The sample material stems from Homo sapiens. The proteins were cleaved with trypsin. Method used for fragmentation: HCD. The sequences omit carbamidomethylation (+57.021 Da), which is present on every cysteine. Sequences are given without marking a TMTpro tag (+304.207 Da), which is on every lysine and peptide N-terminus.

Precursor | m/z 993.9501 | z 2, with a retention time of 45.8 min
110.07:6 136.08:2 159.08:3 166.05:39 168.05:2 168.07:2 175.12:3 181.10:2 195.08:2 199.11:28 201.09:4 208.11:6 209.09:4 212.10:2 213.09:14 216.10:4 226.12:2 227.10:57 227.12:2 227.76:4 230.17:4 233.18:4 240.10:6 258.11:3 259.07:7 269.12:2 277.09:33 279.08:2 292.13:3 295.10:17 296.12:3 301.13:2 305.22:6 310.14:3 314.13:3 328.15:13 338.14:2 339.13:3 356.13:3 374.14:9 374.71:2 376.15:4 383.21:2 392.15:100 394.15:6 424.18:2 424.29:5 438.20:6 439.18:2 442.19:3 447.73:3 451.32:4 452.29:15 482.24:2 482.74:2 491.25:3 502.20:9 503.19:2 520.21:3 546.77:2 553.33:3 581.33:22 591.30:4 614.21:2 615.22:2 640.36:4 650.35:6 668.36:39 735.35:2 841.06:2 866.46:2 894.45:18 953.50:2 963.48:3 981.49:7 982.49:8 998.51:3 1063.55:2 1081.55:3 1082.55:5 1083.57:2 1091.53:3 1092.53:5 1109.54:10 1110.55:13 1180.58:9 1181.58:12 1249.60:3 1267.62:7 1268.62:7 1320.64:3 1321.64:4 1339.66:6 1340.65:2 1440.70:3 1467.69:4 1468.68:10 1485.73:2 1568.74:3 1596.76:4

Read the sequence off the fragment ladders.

The precursor at m/z 993.9501, charge 2+, has a neutral mass of 1985.886 Da.

y ions: C-terminus first, starting mass water plus a proton (19.018):
y1 166.05: +147.03 = M(+15.99)
y2 295.10: +129.05 = E
y3 392.15: +97.05 = P
y4 520.21: +128.06 = Q
Delta mass, final y ion to intact peptide (MH+): 1466.68 = a gap of unknown composition

The b series is read from the N-terminus and starts from a proton (1.007):
b1 452.29: +451.28 = F with the terminal +304.21
b2 581.33: +129.04 = E
b3 668.36: +87.03 = S
b5 894.45: +226.09 = possibly E + P
b6 981.49: +87.04 = S
b7 1109.54: +128.05 = Q
b8 1180.58: +71.04 = A
b9 1267.62: +87.04 = S
b11 1467.69: +200.07 = possibly A + E

Combined: FES<gap 226.09>SQAS<gap 200.07>QPEM[Oxidation]. These steps give only the mass of each gap.

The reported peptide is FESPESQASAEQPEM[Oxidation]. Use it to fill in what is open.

PE accounts for the 226.09 gap (calc. 226.095).
AE accounts for the 200.07 gap (calc. 200.080).
Peptide mass: 1985.885 Da (calculated).

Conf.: very strong
Peak labels: int(AS) = 159.08, y(1)+ = 166.05, int(PE-CO) = 199.11, int(AE) = 201.09, int(PE-H2O) = 209.09, int(SQ) = 216.10, int(QP) = 226.12, int(PE) = 227.10, int(EQ-H2O) = 240.10, int(EQ) = 258.11, y(2)-H2O+ = 277.09, y(2)+ = 295.10, int(ESP-H2O) = 296.12, whole tag = 305.22, int(ESP) = 314.13, y(3)-CH4SO+ = 328.15, y(3)-H2O+ = 374.14, y(3)+ = 392.15, a(1)+ = 424.29, int(PESQ) = 442.19, b(1)+ = 452.29, y(4)-H2O+ = 502.20, y(4)+ = 520.21, a(2)+ = 553.33, b(2)+ = 581.33, a(3)+ = 640.36, b(3)-H2O+ = 650.35, b(3)+ = 668.36, a(5)+ = 866.46, b(5)+ = 894.45, b(6)-H2O+ = 963.48, b(6)+ = 981.49, b(6)+ isotope = 982.49, a(7)+ = 1081.55, b(7)-H2O+ = 1091.53, b(7)+ = 1109.54, b(7)+ isotope = 1110.55, b(8)+ = 1180.58, b(8)+ isotope = 1181.58, b(9)-H2O+ = 1249.60, b(9)+ = 1267.62, b(9)+ isotope = 1268.62, b(10)-H2O+ = 1320.64, b(10)-H2O+ isotope = 1321.64, b(11)+ = 1467.69